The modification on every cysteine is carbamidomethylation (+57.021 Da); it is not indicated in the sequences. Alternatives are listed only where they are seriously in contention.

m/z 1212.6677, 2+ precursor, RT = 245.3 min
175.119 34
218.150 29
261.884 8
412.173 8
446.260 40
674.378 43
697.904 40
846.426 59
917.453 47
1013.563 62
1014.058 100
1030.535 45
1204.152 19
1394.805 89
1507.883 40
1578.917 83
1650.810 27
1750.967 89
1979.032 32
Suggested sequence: AVIDGLRADVVTLALAGDIDEVAK, probability 90%
PTMs: none | Formula: C106H182N28O36 | Precursor error: -2.6 ppm | Share of listed intensity explained: 88% | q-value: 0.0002 | From protein: Sulfate ABC transporter (sbp-II, Q88CK9) | Position in protein: 81-104
Matched peaks: 1014.058 (y20 2+ isotope) | 1750.967 (b18) | 1394.805 (b14) | 1578.917 (b16) | 1013.563 (y20 2+) | 846.426 (y8) | 917.453 (y9) | 1030.535 (y10) | 674.378 (y6) | 1507.883 (b15) | 697.904 (b14 2+) | 446.260 (y4) | 218.150 (y2) | 1204.152 (precursor-NH3 2+)

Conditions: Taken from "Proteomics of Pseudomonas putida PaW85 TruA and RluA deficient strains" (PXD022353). Source organism: Pseudomonas putida KT2440. The enzyme used for digestion was trypsin. Acquisition instrument: LTQ Orbitrap XL.